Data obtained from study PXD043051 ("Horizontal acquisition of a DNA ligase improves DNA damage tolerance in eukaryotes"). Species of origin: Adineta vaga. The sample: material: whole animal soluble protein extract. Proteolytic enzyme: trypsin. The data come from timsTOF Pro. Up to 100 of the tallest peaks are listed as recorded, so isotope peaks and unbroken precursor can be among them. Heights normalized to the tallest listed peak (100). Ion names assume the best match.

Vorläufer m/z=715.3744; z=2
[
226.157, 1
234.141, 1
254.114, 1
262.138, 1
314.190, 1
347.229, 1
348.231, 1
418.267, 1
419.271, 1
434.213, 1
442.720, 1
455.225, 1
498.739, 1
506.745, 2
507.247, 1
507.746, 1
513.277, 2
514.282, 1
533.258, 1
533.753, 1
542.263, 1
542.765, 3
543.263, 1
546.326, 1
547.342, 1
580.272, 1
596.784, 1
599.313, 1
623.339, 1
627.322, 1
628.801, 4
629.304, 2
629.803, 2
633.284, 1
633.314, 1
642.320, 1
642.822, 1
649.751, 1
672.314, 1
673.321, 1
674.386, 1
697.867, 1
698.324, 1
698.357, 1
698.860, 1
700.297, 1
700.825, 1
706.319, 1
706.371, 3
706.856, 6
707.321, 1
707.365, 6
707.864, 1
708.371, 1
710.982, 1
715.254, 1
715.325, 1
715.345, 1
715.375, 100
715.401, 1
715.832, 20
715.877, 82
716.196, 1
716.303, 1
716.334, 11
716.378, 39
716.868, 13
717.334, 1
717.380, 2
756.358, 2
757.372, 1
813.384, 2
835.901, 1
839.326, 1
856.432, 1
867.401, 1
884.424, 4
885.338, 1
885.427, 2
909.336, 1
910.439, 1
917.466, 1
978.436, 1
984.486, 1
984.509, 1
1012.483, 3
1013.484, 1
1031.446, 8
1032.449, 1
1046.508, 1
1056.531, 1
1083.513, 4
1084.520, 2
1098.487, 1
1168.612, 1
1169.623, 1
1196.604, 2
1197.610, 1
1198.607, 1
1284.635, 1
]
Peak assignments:
ion	m/z
y3+ +LSK	347.23
y4+ +A	418.27
y5+ +Q	546.33
y7+ +GA	674.39
y9+ +NE	917.47
y10+ +E	1046.51
b4+	513.28
b5+ +N	627.32
b6+ +E	756.36
b7+ +G	813.38
b8+ +A	884.42
b8++	442.72
b9+ +Q	1012.48
b9++	506.75
b10+ +A	1083.51
b10++	542.26
b11+ +L	1196.60
b12++ +S	642.32
b8-NH3+	867.40
b10-H2O++	533.26
b10-NH3++	533.75
b12-H2O++	633.31
a8+	856.43
a9+	984.49
a11+	1168.61
precursor-H2O++	706.37
precursor-NH3++	706.86
precursor++	715.38
y3+ isotope	348.23
y4+ isotope	419.27
b9++ isotope	507.25
b9++ 2nd isotope	507.75
b4+ isotope	514.28
b12++ isotope	642.82
precursor++ isotope	715.88
b8+ isotope	885.43
b9+ isotope	1013.48
b10+ isotope	1084.52
b11+ isotope	1197.61
Match: NRLENEGAQALSK (very strong, 99%)
Mass error: +1.5 ppm | Matched intensity: 62% | Residues whose order the peaks leave open: N1-L3